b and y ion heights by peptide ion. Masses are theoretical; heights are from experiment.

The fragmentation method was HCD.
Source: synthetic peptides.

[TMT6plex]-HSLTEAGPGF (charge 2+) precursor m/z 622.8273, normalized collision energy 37
166.086: 10 y1
223.108: 11 y2
320.160: 84 y3
367.229: 33 b1
377.182: 22 y4
399.221: 19 b5^2
434.740: 10 b6^2
448.219: 2 y5
454.261: 44 b2
463.251: 10 b7^2
540.288: 2 b9^2
567.345: 47 b3
668.393: 43 b4
797.435: 100 b5
868.473: 62 b6
925.494: 91 b7

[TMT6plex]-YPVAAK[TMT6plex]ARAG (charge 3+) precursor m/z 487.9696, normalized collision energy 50
147.076: 3 y2
303.178: 7 y3
366.240: 8 y5^2
374.215: 9 y4
393.234: 100 b1
401.758: 2 y6^2
437.277: 4 y7^2
486.811: 5 y8^2
490.286: 7 b2
535.338: 17 y9^2
544.847: 3 b6^2
589.355: 16 b3
660.392: 12 b4
731.429: 3 b5
802.510: 4 y6
873.547: 12 y7
972.615: 6 y8
1069.668: 7 y9

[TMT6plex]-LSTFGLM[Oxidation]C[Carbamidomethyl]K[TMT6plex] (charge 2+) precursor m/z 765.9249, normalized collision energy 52
343.254: 100 b1
376.276: 54 y1
430.286: 82 b2
531.334: 45 b3
536.306: 21 y2
678.402: 18 b4
735.424: 33 b5
848.508: 4 b6

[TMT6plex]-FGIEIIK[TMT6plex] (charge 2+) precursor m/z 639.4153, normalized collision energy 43
376.276: 100 y1
377.239: 42 b1
434.260: 68 b2
489.360: 53 y2
547.344: 34 b3
602.444: 28 y3
676.387: 88 b4
731.486: 20 y4
789.471: 34 b5
844.570: 4 y5
901.592: 17 y6
902.555: 16 b6

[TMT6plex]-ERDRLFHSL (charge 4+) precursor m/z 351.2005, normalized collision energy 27
110.071: 31 imm. H
132.102: 17 y1
219.134: 16 y2
258.161: 2 b2^2
262.819: 4 b4^3
300.514: 3 b5^3
315.674: 9 b3^2
349.536: 10 b6^3
359.213: 2 b1
393.725: 6 b4^2
395.223: 100 b7^3
424.233: 41 b8^3
450.267: 4 b5^2
523.801: 25 b6^2
592.330: 7 b7^2
630.341: 1 b3

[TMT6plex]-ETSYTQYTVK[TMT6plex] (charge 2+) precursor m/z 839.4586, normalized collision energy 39
359.213: 61 b1
376.276: 100 y1
460.260: 31 b2
475.344: 37 y2
547.292: 45 b3
576.392: 43 y3
710.356: 34 b4
739.455: 33 y4
811.404: 32 b5
867.514: 18 y5
939.462: 41 b6
968.561: 20 y6
1102.525: 22 b7
1131.625: 8 y7
1203.573: 15 b8
1218.657: 8 y8
1302.641: 10 b9
1319.704: 11 y9

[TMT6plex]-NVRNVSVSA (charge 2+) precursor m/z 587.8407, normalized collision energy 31
177.087: 31 y2
276.155: 4 y3
344.213: 6 b1
357.216: 13 b4^2
406.751: 10 b5^2
443.282: 3 b2
450.267: 39 b6^2
499.801: 68 b7^2
543.317: 100 b8^2
599.383: 3 b3
713.426: 1 b4
732.400: 4 y7
812.494: 2 b5
831.468: 5 y8
899.526: 8 b6
998.594: 12 b7

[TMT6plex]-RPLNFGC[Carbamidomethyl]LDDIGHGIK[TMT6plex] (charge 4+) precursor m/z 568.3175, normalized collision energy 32
342.224: 34 y4^2
370.734: 14 y5^2
376.276: 20 y1
386.271: 2 b1
427.276: 22 y6^2
484.790: 7 y7^2
489.360: 14 y2
537.789: 8 b7^2
542.303: 2 y8^2
546.381: 64 y3
575.630: 10 b13^3
594.331: 3 b8^2
594.637: 17 b14^3
598.845: 2 y9^2
632.331: 3 b15^3
651.845: 19 b9^2
683.440: 5 y4
707.372: 3 y11^2
709.358: 100 b10^2
740.462: 7 y5
765.900: 12 b11^2
780.906: 2 y12^2
794.411: 56 b12^2

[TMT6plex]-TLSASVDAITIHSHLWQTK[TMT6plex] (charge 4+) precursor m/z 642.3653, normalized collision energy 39
331.218: 17 b1
376.276: 60 y1
444.302: 30 b2
477.323: 76 y2
521.306: 10 y6^2
531.334: 42 b3
602.371: 70 b4
605.382: 63 y3
633.351: 50 y8^2
689.403: 100 b5
689.893: 12 y9^2
740.417: 35 y10^2
791.461: 63 y4
796.959: 15 y11^2
832.478: 17 y12^2
888.496: 8 b15^2
889.991: 18 y13^2
903.498: 73 b7
904.545: 44 y5
974.536: 39 b8
1041.604: 21 y6
1128.636: 26 y7

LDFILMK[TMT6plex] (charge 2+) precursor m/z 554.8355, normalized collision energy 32
229.118: 18 b2
376.187: 56 b3
376.276: 37 y1
489.271: 13 b4
507.316: 79 y2
602.355: 2 b5
620.400: 100 y3
733.484: 17 y4
880.553: 4 y5
995.580: 2 y6

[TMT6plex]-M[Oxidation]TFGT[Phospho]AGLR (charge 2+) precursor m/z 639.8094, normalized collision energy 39
175.119: 100 y1
288.203: 7 y2
345.224: 17 y3
377.206: 14 b1
416.262: 60 y4
478.253: 4 b2
625.322: 6 b3
682.343: 3 b4
801.365: 3 y7